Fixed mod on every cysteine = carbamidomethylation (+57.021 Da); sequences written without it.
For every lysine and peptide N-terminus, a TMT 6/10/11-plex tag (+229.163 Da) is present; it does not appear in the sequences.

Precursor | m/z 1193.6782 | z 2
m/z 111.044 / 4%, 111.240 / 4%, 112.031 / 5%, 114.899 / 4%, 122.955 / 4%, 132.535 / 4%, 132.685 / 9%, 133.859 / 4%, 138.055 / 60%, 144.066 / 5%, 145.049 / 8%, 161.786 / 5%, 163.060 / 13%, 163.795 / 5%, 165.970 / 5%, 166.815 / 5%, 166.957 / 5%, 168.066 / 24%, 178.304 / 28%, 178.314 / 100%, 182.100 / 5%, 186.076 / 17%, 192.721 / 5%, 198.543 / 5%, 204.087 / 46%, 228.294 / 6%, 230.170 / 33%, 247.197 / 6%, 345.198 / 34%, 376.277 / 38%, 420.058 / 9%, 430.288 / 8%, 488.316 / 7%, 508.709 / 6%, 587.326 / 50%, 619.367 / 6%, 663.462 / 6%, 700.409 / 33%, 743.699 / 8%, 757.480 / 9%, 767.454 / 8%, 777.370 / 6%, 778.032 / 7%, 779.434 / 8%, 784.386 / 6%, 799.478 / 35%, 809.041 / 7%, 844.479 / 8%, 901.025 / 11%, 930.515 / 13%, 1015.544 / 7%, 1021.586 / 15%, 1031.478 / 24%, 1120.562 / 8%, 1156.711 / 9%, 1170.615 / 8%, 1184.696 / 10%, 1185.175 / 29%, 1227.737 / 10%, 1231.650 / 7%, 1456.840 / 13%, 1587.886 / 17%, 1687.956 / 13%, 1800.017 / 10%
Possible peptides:
1. DIELVMTQAGVSRPNAVK [99%]
Modifications: only the fixed ones
Neutral mass: 2385.342 Da
Stretches of unproven order: I2-E3, T7-Q8, G10-R13, P14-V17
Ions assigned:
- b3, 587.326
- y1, 376.277
- b5, 799.478
- b1, 345.198
- b4, 700.409
- whole tag, 230.170
- parent-NH3++, 1185.175
- y13, 1587.886
- y17++, 1021.586
- b6, 930.515
- y12, 1456.840
- y10, 1227.737
- y9, 1156.711
- y5, 757.480
- a2, 430.288

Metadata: The sample originates from Arabidopsis thaliana. Sample details: strain: Col-4; material: seedlings; genotype: wild type; medium: half-strength Murashige and Skoog, 1% sucrose, agar; fraction: 5. Peptides were produced with trypsin as the protease. Data were collected with HCD fragmentation on Orbitrap Fusion Lumos.